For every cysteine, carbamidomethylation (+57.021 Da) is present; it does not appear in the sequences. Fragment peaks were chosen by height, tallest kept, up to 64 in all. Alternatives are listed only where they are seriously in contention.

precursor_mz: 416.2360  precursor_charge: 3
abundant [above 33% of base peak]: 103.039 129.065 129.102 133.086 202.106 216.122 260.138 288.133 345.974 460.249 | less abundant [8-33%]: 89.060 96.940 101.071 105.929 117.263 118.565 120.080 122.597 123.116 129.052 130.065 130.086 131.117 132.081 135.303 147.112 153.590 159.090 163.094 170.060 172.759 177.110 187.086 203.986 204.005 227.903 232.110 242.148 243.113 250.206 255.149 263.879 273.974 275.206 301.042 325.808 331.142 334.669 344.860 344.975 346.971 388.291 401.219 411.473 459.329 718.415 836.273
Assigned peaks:
147.112: y1
275.206: y2
388.291: y3
459.329: y4
288.133: b2
401.219: b3
129.102: y1-18
130.086: y1-17
260.138: a2
101.071: immonium Q
159.090: immonium W
Proposed peptide: TWLQCVALKK (confident)
Chemical formula: C57H95N15O14S
Calculated mass: 1245.6904 Da
Precursor error: -3.4 ppm
Backbone bonds with an ion: 6 of 9
Source protein: Uncharacterized protein (NITMOv2_2530, A0A0K2GDC5)
Organism: Nitrospira moscoviensis
Residues the ladder does not order: T1-W2, Q4-V6

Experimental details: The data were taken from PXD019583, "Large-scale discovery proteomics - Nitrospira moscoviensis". In terms of species, the sample is from Nitrospira moscoviensis. Sample details: run type: fraction series; strain: M-1; genome: NZ_CP011801.1; material: cells; medium: NOB mineral salts medium with nitrite; setting: membrane bioreactor, steady state; extract: soluble protein fraction, high pH reversed-phase fractionated; fraction: high pH fraction 7. Digestion of the proteins employed trypsin. MS used: Q Exactive.